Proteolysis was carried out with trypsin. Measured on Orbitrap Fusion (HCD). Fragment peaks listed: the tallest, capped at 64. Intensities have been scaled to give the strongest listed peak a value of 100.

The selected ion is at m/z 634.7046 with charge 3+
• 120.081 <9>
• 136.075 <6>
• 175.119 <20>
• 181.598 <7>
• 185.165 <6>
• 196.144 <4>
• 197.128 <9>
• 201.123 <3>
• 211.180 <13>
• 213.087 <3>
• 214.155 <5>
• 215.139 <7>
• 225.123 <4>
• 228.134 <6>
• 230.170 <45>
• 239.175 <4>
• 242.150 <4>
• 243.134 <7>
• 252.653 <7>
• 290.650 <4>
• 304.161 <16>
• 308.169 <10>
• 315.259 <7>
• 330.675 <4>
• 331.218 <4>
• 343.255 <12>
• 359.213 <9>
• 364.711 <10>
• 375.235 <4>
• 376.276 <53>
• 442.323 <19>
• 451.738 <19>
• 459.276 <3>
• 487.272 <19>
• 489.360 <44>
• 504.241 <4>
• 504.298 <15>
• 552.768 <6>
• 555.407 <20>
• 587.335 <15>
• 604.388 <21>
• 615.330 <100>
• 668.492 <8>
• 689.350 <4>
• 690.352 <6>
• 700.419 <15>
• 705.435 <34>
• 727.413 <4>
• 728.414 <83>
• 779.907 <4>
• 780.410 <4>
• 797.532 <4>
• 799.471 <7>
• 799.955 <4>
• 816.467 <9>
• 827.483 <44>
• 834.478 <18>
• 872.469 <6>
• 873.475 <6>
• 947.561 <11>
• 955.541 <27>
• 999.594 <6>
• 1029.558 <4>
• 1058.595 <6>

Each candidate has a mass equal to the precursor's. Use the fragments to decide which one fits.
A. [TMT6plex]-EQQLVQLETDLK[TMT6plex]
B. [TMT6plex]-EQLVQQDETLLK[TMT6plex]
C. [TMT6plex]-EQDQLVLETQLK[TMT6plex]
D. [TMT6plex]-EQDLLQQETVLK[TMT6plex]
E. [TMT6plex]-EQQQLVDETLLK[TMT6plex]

Best fit: A

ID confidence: secure, 99%
Interpreted peaks: internal QL-CO = 214.155; internal LE-CO = 215.139; internal LE-H2O = 225.123; internal VQ = 228.134; intact tag = 230.170; internal QL = 242.150; internal LE = 243.134; a1 = 331.218; b1 = 359.213; y1 = 376.276; a2 = 459.276; b2 = 487.272; y2 = 489.360; a3 = 587.335; y3 = 604.388; b3 = 615.330; a4 = 700.419; y4 = 705.435; b4 = 728.414; y5-H2O = 816.467; b5 = 827.483; y5 = 834.478; y6 = 947.561; b6 = 955.541; y7-NH3 = 1058.595